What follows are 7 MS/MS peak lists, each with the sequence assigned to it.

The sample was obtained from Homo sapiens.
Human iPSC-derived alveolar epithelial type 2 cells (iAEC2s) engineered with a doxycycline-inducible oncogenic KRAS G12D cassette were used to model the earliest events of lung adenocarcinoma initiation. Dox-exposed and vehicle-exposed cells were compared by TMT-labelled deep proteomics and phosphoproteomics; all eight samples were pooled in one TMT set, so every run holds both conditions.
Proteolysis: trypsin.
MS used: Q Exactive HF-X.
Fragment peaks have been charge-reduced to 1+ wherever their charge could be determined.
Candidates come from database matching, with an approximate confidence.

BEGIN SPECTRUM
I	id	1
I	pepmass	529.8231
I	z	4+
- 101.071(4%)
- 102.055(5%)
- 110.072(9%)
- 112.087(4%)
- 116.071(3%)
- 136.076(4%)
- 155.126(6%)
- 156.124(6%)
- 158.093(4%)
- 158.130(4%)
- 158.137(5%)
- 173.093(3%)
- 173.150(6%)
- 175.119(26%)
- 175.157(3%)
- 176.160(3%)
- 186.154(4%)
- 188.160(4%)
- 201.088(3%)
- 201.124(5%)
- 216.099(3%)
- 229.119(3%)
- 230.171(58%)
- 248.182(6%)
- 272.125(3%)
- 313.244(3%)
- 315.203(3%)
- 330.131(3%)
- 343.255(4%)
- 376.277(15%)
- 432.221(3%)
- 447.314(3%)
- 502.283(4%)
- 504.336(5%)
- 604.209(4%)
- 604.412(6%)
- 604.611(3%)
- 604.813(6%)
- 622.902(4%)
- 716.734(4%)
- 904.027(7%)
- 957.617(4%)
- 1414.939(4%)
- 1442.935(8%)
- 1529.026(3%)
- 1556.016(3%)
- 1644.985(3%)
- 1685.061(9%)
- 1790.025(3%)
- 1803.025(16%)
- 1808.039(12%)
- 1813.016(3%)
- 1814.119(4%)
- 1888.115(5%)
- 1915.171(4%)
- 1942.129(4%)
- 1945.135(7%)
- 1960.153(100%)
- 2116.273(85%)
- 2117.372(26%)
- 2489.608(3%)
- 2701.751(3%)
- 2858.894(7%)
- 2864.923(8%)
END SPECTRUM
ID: (tmt)-LEK(tmt)QQK(tmt)IEQER, fairly confident
PTMs: a TMT 6/10/11-plex tag on the N-terminus, a TMT 6/10/11-plex tag on K3 and a TMT 6/10/11-plex tag on K6
Formula: C84[13C]12H165N22[15N]3O27
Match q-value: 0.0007
What each peak is: 101.071 -> immonium Q; 102.055 -> immonium E; 112.087 -> immonium R-NH3; 158.093 -> y(1)-NH3+; 175.119 -> y(1)+; 230.171 -> tag ion; 343.255 -> b(1)+; 432.221 -> y(3)+; 957.617 -> b(4)+; 1414.939 -> a(6)+; 1442.935 -> b(6)+; 1556.016 -> b(7)+; 1644.985 -> y(9)+; 1685.061 -> b(8)+; 2116.273 -> p+

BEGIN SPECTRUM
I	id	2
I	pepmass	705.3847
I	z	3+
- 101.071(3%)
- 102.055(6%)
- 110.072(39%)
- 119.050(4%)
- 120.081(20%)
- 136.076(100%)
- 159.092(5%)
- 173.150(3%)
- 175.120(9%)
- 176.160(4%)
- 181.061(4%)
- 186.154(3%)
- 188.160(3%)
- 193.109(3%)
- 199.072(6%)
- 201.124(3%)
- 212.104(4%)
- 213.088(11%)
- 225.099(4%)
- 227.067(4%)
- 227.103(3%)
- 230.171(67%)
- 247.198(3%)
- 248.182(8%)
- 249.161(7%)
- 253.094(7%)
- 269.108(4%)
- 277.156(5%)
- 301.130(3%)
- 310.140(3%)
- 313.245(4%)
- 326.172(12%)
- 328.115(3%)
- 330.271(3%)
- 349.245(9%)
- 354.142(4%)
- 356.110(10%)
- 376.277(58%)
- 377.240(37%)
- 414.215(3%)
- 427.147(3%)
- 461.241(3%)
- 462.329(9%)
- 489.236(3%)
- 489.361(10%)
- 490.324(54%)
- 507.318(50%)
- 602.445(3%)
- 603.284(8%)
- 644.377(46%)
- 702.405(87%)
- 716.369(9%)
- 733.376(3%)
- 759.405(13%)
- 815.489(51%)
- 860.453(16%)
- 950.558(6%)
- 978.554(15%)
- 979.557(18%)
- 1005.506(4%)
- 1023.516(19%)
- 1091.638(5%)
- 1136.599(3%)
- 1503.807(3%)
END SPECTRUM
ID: (tmt)-FIPDIYIYTDHMK(tmt), confident
PTMs: a TMT 6/10/11-plex tag on the N-terminus and a TMT 6/10/11-plex tag on K13
Formula: C95[13C]8H154N18[15N]2O25S
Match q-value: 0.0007
Source protein: RNA 3'-terminal phosphate cyclase-like protein (RCL1, Q9Y2P8)
What each peak is: 110.072 -> immonium H; 120.081 -> immonium F; 136.076 -> immonium Y; 213.088 -> int PD; 225.099 -> int DH-CO; 230.171 -> tag ion; 249.161 -> int IY-CO; 253.094 -> int DH; 269.108 -> int HM; 277.156 -> int IY; 326.172 -> int IPD; 349.245 -> a(1)+; 354.142 -> int TDH; 376.277 -> y(1)+; 377.240 -> b(1)+; 462.329 -> a(2)+; 489.236 -> int PDIY; 490.324 -> b(2)+; 507.318 -> y(2)+; 644.377 -> y(3)+; 702.405 -> b(4)+; 759.405 -> y(4)+; 815.489 -> b(5)+; 860.453 -> y(5)+; 950.558 -> a(6)+; 978.554 -> b(6)+; 1005.506 -> y(6)-H2O+; 1023.516 -> y(6)+; 1091.638 -> b(7)+; 1136.599 -> y(7)+

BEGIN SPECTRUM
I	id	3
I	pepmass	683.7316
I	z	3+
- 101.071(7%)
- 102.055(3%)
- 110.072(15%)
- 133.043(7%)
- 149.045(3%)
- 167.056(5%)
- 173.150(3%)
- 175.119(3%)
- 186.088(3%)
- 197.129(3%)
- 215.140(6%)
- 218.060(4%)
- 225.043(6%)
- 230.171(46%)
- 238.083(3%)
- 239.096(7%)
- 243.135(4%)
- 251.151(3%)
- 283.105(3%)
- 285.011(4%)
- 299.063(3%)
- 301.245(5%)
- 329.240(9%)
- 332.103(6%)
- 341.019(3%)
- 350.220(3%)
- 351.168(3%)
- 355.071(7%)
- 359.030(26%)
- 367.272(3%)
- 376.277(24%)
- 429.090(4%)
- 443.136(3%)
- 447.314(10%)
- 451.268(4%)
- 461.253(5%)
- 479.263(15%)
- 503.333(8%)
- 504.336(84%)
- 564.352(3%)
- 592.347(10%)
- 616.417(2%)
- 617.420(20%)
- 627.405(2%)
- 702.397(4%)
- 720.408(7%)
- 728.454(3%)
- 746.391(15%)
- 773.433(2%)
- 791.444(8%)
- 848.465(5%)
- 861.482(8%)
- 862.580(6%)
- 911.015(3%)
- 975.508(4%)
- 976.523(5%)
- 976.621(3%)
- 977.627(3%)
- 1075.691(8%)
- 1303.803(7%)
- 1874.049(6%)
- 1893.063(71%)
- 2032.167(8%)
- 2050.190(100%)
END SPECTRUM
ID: (tmt)-VGGTSDVEVNEK(tmt)K(tmt), fairly confident
PTMs: a TMT 6/10/11-plex tag on the N-terminus, a TMT 6/10/11-plex tag on K12 and a TMT 6/10/11-plex tag on K13
Formula: C80[13C]12H156N19[15N]3O29
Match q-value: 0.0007
Source protein: 60 kDa heat shock protein, mitochondrial (HSPD1, P10809)
What each peak is: 102.055 -> immonium E; 230.171 -> tag ion; 301.245 -> a(1)+; 329.240 -> b(1)+; 367.272 -> y(2)++; 376.277 -> y(1)+; 746.391 -> b(6)+; 862.580 -> y(3)+; 976.621 -> y(4)+; 977.627 -> y(4)+ M+1; 1075.691 -> y(5)+; 1303.803 -> y(7)+

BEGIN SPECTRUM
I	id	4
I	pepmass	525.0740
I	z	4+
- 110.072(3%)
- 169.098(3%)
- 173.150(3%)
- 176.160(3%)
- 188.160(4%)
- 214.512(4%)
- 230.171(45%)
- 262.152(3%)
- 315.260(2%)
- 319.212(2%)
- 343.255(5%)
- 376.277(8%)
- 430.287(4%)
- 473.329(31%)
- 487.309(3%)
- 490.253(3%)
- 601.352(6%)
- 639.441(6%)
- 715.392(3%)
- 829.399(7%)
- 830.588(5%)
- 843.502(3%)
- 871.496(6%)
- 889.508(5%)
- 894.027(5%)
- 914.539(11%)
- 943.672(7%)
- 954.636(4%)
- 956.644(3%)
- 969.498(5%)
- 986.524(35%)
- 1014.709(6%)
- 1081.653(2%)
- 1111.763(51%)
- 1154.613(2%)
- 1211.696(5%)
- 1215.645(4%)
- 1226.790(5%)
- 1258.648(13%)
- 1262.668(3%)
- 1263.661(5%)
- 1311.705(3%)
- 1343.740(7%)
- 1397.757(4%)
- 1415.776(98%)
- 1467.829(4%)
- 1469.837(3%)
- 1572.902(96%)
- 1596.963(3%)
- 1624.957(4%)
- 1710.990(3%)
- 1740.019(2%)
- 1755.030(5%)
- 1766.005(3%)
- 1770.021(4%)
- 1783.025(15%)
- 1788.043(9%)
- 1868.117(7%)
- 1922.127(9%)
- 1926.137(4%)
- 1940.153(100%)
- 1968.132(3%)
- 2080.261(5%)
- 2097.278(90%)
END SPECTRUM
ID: (tmt)-LSGNNRDPALK(tmt)PK(tmt), confident
PTMs: a TMT 6/10/11-plex tag on the N-terminus, a TMT 6/10/11-plex tag on K11 and a TMT 6/10/11-plex tag on K13
Formula: C84[13C]12H164N23[15N]3O25
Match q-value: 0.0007
Source protein: RNA demethylase ALKBH5 (ALKBH5, Q6P6C2)
What each peak is: 230.171 -> tag ion; 315.260 -> a(1)+; 343.255 -> b(1)+; 376.277 -> y(1)+; 430.287 -> b(2)+; 473.329 -> y(2)+; 487.309 -> b(3)+; 601.352 -> b(4)+; 639.441 -> int PALK(tmt); 715.392 -> b(5)+; 830.588 -> y(3)+; 843.502 -> a(6)+; 871.496 -> b(6)+; 943.672 -> y(4)+; 969.498 -> b(7)-NH3+; 986.524 -> b(7)+; 1014.709 -> y(5)+; 1111.763 -> y(6)+; 1154.613 -> b(9)+; 1226.790 -> y(7)+; 1596.963 -> a(11)+; 1624.957 -> b(11)+; 1755.030 -> y(12)+; 2097.278 -> p+

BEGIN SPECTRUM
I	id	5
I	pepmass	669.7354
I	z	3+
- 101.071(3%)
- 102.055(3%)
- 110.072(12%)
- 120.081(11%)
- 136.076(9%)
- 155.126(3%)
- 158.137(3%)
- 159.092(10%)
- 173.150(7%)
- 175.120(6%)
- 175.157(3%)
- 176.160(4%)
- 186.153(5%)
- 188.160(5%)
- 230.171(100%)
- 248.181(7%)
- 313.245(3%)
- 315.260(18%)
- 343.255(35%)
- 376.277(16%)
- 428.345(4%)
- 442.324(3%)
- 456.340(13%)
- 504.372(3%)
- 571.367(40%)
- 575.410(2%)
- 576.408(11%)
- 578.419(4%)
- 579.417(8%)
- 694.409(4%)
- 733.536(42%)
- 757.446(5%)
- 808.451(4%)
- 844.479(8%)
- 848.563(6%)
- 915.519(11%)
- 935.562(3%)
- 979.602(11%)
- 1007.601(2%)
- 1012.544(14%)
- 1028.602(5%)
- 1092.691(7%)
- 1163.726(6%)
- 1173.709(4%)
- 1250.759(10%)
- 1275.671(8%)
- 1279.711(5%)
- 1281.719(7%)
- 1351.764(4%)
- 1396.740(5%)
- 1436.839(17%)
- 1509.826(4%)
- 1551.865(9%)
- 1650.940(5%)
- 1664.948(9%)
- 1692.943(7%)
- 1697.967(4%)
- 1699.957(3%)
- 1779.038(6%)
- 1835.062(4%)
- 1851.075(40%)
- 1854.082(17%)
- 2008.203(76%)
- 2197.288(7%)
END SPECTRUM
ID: (tmt)-LIDWSALMDK(tmt)K(tmt), confident
PTMs: a TMT 6/10/11-plex tag on the N-terminus, a TMT 6/10/11-plex tag on K10 and a TMT 6/10/11-plex tag on K11
Formula: C84[13C]12H158N17[15N]3O23S
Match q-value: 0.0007
Source protein: Serine/threonine-protein kinase N2 (PKN2, Q16513)
What each peak is: 159.092 -> immonium W; 230.171 -> tag ion; 315.260 -> a(1)+; 343.255 -> b(1)+; 376.277 -> y(1)+; 428.345 -> a(2)+; 456.340 -> b(2)+; 571.367 -> b(3)+; 733.536 -> y(2)+; 757.446 -> b(4)+; 844.479 -> b(5)+; 848.563 -> y(3)+; 915.519 -> b(6)+; 979.602 -> y(4)+; 1028.602 -> b(7)+; 1092.691 -> y(5)+; 1163.726 -> y(6)+; 1250.759 -> y(7)+; 1436.839 -> y(8)+; 1551.865 -> y(9)+; 1664.948 -> y(10)+

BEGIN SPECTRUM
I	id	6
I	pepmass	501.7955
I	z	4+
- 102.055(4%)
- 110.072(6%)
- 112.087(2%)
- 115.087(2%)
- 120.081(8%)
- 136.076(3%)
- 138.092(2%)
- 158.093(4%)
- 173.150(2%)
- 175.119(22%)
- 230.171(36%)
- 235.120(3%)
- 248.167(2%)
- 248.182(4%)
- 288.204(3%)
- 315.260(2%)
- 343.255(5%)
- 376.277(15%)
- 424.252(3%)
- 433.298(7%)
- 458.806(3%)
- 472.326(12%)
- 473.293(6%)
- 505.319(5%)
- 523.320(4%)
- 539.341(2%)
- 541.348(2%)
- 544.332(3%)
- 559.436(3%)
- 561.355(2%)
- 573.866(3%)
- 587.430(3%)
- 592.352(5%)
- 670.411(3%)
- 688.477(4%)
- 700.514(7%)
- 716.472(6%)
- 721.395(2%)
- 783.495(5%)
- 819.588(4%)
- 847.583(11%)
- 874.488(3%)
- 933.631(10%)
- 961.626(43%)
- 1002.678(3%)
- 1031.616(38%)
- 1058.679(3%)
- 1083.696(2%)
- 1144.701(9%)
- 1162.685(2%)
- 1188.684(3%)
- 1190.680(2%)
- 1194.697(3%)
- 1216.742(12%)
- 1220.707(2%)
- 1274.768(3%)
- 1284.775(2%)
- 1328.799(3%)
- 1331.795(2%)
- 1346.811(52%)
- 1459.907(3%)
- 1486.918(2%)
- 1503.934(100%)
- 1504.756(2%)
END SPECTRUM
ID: (tmt)-LQAAGLPHTEVPQGK(tmt), fairly confident
PTMs: a TMT 6/10/11-plex tag on the N-terminus and a TMT 6/10/11-plex tag on K15
Formula: C84[13C]8H152N22[15N]2O25
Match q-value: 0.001
Source protein: Golgi membrane protein 1 (GOLM1, Q8NBJ4)
What each peak is: 102.055 -> immonium E; 110.072 -> immonium H; 230.171 -> tag ion; 315.260 -> a(1)+; 343.255 -> b(1)+; 376.277 -> y(1)+; 433.298 -> y(2)+; 544.332 -> y(3)-NH3+; 561.355 -> y(3)+; 670.411 -> b(5)+; 783.495 -> b(6)+

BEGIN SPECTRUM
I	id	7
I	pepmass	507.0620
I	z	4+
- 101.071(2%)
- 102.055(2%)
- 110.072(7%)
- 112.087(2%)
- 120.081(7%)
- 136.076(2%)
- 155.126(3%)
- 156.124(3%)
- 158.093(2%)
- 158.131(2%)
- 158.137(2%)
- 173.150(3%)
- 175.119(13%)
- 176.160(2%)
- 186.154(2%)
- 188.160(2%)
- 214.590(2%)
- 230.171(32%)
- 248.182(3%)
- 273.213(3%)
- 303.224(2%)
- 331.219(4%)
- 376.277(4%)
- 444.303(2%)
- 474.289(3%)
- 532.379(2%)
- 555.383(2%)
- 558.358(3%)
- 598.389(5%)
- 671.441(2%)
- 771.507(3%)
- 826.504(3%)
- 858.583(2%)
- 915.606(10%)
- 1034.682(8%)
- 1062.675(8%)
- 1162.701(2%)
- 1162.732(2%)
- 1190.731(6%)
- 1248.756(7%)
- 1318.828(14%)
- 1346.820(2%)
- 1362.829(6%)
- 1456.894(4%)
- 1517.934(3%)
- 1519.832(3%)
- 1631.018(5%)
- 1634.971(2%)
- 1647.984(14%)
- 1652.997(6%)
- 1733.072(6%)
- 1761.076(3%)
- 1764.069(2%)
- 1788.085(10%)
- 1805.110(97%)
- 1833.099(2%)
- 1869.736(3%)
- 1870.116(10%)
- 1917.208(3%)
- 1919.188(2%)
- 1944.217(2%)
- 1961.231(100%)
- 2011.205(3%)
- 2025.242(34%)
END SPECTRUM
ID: (tmt)-TIGK(tmt)GFQGVM(ox)K(tmt)R, fairly confident
PTMs: a TMT 6/10/11-plex tag on the N-terminus, a TMT 6/10/11-plex tag on K4, oxidation on M10 and a TMT 6/10/11-plex tag on K11
Formula: C82[13C]12H160N21[15N]3O22S
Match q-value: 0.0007
Source protein: Large ribosomal subunit protein uL3m (MRPL3, P09001)
What each peak is: 101.071 -> immonium Q; 112.087 -> immonium R-NH3; 120.081 -> immonium F; 158.093 -> y(1)-NH3+; 175.119 -> y(1)+; 230.171 -> tag ion; 303.224 -> a(1)+; 331.219 -> b(1)+; 444.303 -> b(2)+; 532.379 -> y(2)+; 771.507 -> y(5)-CH4SO+; 858.583 -> b(4)+; 915.606 -> b(5)+; 1034.682 -> a(6)+; 1062.675 -> b(6)+; 1162.732 -> a(7)+; 1190.731 -> b(7)+; 1318.828 -> a(9)+; 1346.820 -> b(9)+; 1517.934 -> y(10)-CH4SO+; 1631.018 -> y(11)-CH4SO+; 1833.099 -> b(11)-H2O+; 2025.242 -> p+